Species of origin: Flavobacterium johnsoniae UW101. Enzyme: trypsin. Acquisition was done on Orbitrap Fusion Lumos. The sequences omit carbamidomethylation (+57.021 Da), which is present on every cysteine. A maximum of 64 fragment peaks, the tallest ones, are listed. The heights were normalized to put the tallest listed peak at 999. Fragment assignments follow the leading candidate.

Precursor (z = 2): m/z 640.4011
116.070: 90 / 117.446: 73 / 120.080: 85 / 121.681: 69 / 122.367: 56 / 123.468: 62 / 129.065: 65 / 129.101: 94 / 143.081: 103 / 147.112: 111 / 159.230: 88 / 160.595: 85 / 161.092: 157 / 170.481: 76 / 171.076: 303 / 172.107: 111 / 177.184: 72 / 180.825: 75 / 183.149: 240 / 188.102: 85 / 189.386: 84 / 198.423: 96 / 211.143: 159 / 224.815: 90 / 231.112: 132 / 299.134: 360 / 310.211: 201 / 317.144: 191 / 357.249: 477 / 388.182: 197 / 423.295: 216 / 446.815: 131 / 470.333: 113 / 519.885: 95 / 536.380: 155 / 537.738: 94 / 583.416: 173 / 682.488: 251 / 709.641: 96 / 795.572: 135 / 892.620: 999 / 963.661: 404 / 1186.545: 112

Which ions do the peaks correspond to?
147.11 = y(1) +K, 357.25 = y(3) +PI, 470.33 = y(4) +L, 583.42 = y(5) +I, 682.49 = y(6) +V, 795.57 = y(7) +I, 892.62 = y(8) +P, 446.82 = y(8)^2, 963.66 = y(9) +A, 317.14 = b(3) +STQ, 388.18 = b(4) +A, 129.10 = y(1)-H2O, 171.08 = b(2)-H2O, 299.13 = b(3)-H2O, 161.09 = a(2), 183.15 = int(PI-CO), 211.14 = int(PI), 310.21 = int(PIV), 423.30 = int(PIVI), 536.38 = int(PIVIL)

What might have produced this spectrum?
STQAPIVILPIK
Probability: 0.99

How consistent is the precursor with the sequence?
theoretical_mz=640.4028; error=-2.7 ppm.